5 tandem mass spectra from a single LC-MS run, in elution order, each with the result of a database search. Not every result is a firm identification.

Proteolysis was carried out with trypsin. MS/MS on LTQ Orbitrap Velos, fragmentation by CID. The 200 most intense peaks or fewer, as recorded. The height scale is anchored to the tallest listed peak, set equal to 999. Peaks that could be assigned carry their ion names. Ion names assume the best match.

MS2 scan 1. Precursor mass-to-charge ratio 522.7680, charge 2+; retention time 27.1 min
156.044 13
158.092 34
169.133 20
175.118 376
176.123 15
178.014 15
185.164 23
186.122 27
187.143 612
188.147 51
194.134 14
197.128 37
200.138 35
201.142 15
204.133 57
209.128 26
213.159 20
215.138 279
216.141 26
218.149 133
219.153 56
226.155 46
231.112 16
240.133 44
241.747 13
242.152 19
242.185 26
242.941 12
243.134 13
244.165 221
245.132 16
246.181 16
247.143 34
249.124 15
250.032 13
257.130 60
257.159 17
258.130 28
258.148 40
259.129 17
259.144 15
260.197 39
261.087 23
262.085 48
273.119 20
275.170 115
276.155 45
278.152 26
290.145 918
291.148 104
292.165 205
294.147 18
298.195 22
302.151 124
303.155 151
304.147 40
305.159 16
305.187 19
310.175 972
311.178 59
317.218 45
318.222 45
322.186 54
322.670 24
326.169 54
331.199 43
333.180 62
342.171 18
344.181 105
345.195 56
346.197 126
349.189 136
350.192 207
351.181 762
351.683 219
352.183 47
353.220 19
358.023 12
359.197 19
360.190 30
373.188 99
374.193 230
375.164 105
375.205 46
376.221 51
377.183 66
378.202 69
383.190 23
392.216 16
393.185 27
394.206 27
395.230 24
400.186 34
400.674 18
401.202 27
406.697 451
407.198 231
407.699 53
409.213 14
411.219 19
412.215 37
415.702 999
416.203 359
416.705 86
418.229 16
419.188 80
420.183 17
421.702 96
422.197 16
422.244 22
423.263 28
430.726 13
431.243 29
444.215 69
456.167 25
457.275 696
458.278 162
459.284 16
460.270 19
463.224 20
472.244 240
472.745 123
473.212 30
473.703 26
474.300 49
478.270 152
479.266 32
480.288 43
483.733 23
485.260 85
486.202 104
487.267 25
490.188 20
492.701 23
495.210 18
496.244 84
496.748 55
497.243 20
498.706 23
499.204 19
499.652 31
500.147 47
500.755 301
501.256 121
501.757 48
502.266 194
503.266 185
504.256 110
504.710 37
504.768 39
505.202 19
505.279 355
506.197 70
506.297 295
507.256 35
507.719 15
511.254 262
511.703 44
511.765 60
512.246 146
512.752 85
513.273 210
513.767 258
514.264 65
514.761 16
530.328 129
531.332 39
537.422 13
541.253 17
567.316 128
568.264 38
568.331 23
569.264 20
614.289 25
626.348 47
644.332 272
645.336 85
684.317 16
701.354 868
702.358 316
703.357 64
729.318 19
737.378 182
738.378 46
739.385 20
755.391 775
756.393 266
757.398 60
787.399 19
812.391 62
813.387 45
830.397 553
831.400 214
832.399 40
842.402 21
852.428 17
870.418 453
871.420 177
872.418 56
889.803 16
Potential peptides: no reliable match

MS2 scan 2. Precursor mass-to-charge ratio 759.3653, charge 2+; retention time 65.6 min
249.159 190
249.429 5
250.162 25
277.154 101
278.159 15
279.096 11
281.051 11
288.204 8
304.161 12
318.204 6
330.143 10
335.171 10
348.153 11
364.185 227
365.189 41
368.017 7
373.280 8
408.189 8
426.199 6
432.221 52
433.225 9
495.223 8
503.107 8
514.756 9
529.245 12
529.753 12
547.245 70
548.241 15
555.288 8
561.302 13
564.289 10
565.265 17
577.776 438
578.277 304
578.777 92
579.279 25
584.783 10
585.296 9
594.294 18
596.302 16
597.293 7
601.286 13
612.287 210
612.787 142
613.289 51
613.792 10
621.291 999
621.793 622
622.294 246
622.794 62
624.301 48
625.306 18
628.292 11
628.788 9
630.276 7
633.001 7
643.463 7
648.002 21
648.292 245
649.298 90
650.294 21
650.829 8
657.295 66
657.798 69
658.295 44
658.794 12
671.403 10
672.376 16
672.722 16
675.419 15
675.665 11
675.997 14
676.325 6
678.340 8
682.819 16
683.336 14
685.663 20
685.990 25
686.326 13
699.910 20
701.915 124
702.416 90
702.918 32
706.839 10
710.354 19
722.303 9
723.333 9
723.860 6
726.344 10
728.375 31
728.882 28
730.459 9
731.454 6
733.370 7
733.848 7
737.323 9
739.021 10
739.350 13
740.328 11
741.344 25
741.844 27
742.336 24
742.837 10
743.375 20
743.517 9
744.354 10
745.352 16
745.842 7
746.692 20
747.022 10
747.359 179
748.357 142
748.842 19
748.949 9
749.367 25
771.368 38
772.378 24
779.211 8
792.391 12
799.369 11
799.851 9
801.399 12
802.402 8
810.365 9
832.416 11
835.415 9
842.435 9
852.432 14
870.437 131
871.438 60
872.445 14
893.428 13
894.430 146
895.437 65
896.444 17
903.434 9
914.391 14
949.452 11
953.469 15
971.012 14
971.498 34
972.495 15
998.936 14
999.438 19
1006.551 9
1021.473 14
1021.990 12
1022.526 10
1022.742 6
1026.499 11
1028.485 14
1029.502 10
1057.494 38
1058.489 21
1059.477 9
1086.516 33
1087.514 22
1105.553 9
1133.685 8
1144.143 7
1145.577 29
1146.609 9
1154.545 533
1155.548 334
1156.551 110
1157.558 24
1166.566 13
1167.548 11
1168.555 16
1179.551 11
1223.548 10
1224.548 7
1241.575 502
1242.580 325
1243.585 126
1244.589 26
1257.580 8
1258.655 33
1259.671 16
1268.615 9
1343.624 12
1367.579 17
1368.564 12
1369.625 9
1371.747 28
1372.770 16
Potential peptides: no peptide assigned

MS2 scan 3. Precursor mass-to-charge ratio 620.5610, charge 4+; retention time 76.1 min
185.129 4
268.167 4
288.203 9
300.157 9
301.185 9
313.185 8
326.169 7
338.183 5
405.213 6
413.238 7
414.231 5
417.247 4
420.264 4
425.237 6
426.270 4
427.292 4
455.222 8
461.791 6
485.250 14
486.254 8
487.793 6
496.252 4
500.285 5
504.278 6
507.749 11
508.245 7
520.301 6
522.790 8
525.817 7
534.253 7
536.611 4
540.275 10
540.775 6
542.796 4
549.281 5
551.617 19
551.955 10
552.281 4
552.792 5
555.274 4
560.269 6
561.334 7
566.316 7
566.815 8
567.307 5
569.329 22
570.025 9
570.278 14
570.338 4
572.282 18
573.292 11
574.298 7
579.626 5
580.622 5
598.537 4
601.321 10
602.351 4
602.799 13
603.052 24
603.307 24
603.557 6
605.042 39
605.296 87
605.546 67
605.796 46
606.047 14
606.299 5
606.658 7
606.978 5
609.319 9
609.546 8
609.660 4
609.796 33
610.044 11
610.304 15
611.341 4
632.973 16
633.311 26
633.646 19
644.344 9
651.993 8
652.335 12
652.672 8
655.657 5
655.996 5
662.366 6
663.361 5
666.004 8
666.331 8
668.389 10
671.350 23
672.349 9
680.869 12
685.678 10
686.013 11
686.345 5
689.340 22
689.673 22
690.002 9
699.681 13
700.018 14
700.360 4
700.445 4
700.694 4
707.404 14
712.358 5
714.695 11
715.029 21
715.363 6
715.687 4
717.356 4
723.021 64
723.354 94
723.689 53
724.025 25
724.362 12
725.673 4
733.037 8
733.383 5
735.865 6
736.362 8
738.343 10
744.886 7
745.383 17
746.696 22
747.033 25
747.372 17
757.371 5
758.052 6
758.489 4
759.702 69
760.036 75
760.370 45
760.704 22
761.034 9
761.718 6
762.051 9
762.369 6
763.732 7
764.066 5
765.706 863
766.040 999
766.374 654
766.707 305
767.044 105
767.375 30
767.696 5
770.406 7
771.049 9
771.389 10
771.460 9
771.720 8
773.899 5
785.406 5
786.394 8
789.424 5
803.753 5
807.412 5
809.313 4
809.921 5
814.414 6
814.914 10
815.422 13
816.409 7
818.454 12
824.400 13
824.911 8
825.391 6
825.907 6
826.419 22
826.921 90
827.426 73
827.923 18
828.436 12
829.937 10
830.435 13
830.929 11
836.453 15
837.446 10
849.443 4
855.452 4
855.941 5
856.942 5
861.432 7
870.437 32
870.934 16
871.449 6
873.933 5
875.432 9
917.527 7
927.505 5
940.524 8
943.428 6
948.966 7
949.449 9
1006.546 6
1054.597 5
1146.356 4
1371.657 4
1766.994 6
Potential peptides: no reliable match

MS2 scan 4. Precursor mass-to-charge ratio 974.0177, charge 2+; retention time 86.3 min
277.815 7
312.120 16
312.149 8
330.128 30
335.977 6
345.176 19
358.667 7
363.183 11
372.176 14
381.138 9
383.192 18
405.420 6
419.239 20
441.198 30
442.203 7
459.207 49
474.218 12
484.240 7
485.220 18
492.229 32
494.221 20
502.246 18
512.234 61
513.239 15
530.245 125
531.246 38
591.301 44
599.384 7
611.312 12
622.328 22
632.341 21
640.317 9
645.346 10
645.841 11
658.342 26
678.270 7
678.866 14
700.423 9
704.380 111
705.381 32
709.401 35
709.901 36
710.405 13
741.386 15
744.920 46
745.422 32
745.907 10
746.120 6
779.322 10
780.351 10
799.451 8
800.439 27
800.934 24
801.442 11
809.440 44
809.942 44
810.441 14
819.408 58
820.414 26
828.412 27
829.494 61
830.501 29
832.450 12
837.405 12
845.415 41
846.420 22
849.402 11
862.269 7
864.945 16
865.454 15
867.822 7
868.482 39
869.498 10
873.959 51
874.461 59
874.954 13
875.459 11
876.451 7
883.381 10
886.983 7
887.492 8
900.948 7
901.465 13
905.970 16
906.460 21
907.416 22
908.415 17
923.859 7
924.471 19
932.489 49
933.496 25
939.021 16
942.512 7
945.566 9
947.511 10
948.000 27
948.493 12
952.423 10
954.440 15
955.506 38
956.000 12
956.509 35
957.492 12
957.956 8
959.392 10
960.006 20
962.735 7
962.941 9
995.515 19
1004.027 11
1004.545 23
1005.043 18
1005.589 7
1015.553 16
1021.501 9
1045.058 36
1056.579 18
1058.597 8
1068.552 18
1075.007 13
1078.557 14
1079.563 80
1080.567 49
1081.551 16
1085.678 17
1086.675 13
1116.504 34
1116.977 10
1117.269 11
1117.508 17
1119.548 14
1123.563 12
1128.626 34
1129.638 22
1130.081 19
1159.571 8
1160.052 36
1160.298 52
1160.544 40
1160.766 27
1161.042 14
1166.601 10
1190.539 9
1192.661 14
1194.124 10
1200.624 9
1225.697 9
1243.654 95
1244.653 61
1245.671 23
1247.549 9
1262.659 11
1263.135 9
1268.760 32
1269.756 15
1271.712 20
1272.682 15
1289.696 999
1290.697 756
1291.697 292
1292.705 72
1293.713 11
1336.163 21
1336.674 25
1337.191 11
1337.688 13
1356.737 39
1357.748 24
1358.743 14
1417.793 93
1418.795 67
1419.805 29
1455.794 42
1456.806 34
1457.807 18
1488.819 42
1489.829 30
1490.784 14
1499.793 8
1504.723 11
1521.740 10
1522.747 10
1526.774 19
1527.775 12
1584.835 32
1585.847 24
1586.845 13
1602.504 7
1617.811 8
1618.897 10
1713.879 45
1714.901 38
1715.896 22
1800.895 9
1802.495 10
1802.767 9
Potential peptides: no peptide assigned

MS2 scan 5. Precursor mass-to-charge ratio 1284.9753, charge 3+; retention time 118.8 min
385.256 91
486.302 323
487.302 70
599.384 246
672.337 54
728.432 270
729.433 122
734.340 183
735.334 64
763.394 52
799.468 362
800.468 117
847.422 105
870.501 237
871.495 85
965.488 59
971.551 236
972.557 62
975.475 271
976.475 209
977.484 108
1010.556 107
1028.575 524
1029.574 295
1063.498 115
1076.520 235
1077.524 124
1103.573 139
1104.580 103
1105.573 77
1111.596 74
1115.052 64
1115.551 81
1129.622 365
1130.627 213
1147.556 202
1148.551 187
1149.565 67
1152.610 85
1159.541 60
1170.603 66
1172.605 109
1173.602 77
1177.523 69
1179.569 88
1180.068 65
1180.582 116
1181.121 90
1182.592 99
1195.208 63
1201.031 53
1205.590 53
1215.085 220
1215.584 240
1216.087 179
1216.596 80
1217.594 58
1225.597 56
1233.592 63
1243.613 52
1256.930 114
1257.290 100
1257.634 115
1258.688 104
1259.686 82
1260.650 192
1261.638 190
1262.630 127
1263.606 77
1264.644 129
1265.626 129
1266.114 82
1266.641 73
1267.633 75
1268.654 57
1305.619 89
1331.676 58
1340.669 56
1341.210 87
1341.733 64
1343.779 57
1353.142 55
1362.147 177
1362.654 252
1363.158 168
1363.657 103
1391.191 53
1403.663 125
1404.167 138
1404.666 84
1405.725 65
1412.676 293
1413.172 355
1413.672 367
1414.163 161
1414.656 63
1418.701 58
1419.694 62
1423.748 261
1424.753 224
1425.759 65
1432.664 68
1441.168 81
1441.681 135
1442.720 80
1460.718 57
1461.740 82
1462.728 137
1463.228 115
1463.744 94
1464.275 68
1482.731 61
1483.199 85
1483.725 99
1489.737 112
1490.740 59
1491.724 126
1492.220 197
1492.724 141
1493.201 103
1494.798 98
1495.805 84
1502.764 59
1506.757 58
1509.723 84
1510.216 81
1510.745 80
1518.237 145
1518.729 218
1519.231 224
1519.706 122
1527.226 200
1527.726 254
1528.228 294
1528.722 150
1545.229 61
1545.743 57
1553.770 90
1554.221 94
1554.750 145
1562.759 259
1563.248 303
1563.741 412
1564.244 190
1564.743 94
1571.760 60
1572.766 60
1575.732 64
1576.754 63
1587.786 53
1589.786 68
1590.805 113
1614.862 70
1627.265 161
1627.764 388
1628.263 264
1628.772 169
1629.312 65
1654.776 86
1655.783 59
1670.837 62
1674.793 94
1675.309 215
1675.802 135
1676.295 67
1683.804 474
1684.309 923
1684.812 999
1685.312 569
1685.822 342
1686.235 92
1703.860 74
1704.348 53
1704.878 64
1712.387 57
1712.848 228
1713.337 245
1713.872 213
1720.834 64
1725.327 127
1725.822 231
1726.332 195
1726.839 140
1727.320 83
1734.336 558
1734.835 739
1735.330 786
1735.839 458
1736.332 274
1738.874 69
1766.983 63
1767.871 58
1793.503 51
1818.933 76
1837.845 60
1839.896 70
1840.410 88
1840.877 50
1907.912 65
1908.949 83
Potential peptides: none found